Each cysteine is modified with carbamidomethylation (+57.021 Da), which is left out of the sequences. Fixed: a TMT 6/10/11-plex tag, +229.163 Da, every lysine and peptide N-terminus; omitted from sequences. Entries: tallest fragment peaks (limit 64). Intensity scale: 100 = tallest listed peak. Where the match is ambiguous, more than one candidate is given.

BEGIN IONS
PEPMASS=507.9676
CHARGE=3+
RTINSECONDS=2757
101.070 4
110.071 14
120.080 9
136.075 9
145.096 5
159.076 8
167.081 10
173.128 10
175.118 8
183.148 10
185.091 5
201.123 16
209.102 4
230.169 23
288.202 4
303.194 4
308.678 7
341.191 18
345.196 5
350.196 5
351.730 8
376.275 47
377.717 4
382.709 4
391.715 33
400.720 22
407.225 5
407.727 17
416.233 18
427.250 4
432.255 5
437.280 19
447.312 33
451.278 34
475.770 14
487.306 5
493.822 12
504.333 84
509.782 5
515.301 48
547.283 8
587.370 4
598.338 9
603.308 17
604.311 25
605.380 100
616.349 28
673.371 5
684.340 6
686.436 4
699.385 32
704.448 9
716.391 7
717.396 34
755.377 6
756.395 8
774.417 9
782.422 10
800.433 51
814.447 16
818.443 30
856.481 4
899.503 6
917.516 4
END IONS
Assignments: y1 +K (376.275) | y2 +A (447.312) | y3 +G (504.333) | y4 +T (605.380) | y4++ (303.194) | y5 +V (704.448) | b1 +D (345.196) | b2 +A (416.233) | b3 +V (515.301) | b4 +T (616.349) | b5 +T (717.396) | b6 +T (818.443) | b7 +V (917.516) | y4-H2O (587.370) | y5-H2O (686.436) | b4-H2O (598.338) | b5-H2O (699.385) | b6-H2O (800.433) | b7-H2O (899.503) | a3 (487.306) | internal-TG (159.076) | internal-VT-CO (173.128) | internal-VT (201.123) | whole tag (230.169)
Match: DAVTTTVTGAK (secure)
Chemical formula: C60[13C]8H118N14[15N]2O22
Monoisotopic mass: 1520.8816 Da
Precursor error: -0.4 ppm
Intensity explained: 60%
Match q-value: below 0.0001
Protein match: Perilipin (PLIN2, A0ABI7YFT5)
Species: Felis catus
Precursor neutral mass: 1520.881 Da
Order not shown by the fragments: none

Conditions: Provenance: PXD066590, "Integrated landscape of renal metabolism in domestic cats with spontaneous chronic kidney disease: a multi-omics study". In terms of species, the sample is from Felis catus. Conditions of this sample: material: kidney cortex. Enzymatic digestion was performed using trypsin. Analysis was carried out on Orbitrap Fusion Lumos.